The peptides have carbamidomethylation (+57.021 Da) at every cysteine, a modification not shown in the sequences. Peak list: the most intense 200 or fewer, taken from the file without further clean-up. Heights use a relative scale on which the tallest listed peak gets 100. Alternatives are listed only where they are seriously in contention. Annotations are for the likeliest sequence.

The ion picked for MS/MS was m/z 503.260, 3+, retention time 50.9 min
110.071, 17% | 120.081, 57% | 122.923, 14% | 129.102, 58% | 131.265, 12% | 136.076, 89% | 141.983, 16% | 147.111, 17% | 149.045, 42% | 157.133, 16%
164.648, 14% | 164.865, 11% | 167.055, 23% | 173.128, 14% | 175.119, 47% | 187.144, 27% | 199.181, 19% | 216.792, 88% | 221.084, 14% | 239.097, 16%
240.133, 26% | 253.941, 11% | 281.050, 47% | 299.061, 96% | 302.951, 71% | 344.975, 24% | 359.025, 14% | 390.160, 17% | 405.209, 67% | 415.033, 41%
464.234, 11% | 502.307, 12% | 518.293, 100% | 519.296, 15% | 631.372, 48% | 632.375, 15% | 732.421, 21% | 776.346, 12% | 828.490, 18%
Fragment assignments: 136.076 (imm Y); 175.119 (y1); 240.133 (b2-H2O); 405.209 (y3); 518.293 (y4); 519.296 (y4 13C); 631.372 (y5); 632.375 (y5 13C); 732.421 (y6); 776.346 (b6)
Proposed peptides:
- EKEPEYTLLTER, 0.90
PTMs: none; Formula: C66H106N16O24; Matched intensity: 34%; Bond coverage: 5 of 11; Neutral mass: 1506.758 Da

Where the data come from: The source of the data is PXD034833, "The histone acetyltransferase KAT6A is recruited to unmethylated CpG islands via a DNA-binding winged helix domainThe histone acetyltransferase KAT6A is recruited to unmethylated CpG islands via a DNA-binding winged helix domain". Sample species: Homo sapiens. Recorded for this sample: strain: HEK293; material: cells; extract: FLAG immunoprecipitation. The peptides result from digestion with trypsin. MS/MS on Q Exactive HF, fragmentation by HCD.